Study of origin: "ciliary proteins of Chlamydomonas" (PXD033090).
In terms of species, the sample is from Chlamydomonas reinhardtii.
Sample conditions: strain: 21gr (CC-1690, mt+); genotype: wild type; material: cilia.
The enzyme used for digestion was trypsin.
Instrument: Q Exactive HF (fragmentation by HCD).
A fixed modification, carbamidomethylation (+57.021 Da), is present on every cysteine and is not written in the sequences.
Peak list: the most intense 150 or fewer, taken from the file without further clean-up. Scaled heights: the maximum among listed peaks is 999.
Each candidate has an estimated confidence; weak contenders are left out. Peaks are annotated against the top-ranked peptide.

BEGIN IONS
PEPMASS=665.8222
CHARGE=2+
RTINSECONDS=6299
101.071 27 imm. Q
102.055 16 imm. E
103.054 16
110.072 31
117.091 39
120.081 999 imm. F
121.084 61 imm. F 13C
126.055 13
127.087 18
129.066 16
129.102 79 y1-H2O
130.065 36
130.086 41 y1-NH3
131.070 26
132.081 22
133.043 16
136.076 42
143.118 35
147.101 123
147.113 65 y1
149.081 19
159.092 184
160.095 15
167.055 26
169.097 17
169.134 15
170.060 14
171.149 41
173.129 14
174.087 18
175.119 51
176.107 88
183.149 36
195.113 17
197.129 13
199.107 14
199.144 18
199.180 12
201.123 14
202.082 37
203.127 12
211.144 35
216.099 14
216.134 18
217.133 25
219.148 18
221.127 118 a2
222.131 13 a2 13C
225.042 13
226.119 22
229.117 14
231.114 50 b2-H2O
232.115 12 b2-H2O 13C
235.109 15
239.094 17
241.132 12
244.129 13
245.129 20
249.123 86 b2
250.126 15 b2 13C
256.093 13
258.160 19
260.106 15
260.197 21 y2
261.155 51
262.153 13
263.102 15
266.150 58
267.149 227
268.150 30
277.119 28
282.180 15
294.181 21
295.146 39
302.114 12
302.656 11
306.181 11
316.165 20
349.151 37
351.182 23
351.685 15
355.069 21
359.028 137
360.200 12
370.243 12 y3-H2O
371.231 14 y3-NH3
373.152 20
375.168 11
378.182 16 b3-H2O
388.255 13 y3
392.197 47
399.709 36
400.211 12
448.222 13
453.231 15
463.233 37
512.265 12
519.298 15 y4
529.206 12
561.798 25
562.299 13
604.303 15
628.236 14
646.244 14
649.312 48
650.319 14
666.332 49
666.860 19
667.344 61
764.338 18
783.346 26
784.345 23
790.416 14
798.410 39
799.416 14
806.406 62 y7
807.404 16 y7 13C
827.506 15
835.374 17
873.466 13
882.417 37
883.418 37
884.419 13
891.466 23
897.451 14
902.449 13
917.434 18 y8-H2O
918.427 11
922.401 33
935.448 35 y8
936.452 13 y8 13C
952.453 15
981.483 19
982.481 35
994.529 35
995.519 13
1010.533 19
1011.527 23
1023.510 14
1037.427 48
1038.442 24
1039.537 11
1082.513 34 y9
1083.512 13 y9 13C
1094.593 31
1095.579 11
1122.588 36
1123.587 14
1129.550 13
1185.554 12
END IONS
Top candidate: FTFEGTEMQLK (99%)
PTMs: none
Molecular formula: C60H91N13O19S
Explained intensity: 35%
Bond coverage: 7 of 10
Measured neutral mass: 1329.630 Da
Apparently also in the isolation window: FFDSADWAMNK, charge 2, m/z 666.29; its peaks: 261.155 (y2), 295.146 (b2), 392.197 (y3), 463.233 (y4), 649.312 (y5), 764.338 (y6), 835.374 (y7)